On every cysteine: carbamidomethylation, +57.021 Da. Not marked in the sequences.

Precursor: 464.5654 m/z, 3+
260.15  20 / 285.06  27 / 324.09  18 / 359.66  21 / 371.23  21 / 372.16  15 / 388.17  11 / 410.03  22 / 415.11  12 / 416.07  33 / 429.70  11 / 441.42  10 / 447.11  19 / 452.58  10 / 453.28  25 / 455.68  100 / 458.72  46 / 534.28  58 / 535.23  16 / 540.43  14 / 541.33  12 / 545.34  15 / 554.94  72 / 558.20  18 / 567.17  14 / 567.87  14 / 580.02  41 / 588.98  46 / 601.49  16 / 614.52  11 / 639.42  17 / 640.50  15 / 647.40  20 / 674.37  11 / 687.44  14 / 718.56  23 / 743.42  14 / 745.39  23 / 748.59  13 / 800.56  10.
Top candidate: no peptide assigned

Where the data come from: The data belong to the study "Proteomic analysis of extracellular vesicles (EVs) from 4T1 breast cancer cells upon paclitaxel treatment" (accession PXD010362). Material from Mus musculus was analysed. Sample conditions: strain: 4T1; material: extracellular vesicles; treatment: vehicle (cremophor); time: 72 h; medium: EV-depleted medium with 5% FBS. For these measurements the instrument was LTQ Orbitrap Elite. Expect fragment mass errors of up to 0.5 m/z.